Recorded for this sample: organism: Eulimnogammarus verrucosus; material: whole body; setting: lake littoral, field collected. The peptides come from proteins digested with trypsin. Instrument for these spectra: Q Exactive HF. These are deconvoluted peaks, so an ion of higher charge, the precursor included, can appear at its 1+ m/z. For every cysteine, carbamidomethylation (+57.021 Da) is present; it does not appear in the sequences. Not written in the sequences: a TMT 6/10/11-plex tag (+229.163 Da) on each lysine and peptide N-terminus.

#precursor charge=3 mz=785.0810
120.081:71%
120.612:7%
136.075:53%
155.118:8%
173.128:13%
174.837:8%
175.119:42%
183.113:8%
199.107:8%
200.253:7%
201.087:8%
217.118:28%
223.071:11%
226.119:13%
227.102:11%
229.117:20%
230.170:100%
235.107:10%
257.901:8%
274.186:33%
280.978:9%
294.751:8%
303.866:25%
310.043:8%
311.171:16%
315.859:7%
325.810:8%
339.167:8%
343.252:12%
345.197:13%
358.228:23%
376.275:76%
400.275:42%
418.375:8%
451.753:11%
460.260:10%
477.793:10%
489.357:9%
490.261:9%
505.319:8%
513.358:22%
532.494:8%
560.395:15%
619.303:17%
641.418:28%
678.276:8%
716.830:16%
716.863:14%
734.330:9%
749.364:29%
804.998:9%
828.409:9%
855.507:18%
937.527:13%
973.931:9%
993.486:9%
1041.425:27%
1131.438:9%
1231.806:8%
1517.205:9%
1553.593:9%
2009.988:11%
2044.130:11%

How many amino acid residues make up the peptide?
A total of 19 residues.

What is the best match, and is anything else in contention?
GILQGTSSLLLCFDESEVR (0.99)

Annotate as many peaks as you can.
120.08 -> immonium F; 175.12 -> y1; 230.17 -> intact tag; 274.19 -> y2; 400.28 -> b2; 490.26 -> y4; 513.36 -> b3; 619.30 -> y5; 641.42 -> b4; 734.33 -> y6; 1041.43 -> y8